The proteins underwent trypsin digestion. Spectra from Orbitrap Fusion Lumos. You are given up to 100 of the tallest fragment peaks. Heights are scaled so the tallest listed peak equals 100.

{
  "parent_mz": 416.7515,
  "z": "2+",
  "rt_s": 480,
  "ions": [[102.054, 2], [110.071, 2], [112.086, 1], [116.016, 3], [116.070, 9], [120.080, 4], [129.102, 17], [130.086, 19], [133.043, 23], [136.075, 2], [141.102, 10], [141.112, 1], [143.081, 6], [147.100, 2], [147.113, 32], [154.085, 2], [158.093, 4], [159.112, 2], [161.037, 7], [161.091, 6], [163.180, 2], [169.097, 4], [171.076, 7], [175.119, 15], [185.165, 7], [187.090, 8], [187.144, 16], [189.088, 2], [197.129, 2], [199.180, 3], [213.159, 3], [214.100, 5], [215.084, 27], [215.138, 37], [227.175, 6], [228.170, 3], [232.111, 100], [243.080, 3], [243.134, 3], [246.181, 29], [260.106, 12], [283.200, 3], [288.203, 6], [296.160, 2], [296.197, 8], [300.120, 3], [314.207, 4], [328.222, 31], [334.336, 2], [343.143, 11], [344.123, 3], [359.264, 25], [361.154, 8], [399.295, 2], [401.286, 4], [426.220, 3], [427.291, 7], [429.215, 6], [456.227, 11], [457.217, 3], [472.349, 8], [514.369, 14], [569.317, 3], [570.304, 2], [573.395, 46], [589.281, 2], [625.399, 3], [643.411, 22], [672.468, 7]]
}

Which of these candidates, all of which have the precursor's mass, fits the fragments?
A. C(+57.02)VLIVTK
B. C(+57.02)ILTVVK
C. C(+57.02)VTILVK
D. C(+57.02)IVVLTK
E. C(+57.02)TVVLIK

C fits best.

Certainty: 99%
Peak labels:
129.102,y1-H2O
130.086,y1-NH3
133.043,a1
147.113,y1
185.165,int LV-CO
187.144,int TI-CO
197.129,int TI-H2O
199.180,int IL-CO
213.159,int LV
215.138,int TI
227.175,int IL
228.170,y2-H2O
232.111,a2
246.181,y2
260.106,b2
296.197,int VTI-H2O
314.207,int VTI
328.222,y6-NH3(2+)
343.143,b3-H2O
359.264,y3
361.154,b3
427.291,int VTIL
456.227,b4-H2O
472.349,y4
573.395,y5
672.468,y6